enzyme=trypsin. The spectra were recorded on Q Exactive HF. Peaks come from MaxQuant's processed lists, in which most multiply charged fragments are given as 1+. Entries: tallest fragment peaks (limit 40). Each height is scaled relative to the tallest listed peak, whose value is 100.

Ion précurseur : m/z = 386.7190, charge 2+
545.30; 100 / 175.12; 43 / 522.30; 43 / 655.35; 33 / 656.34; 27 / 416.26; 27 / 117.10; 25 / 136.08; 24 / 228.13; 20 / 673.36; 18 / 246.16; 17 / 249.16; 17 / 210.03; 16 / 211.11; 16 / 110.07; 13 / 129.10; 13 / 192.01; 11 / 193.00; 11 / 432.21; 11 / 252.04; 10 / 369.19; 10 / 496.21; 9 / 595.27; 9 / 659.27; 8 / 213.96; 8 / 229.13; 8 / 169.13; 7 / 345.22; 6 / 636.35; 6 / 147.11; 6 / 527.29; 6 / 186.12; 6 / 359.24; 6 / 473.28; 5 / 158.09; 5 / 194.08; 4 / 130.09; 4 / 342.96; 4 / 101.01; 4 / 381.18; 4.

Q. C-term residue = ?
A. R, arginine.

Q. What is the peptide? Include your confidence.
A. VQQ[Deamidated]AVAR 99%

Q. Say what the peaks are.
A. 175.12 [y1], 246.16 [y2], 345.22 [y3], 416.26 [y4], 545.30 [y5], 673.36 [y6], 228.13 [b2], 158.09 [y1-NH3], 229.13 [y2-NH3], 656.34 [y6-NH3], 211.11 [b2-NH3]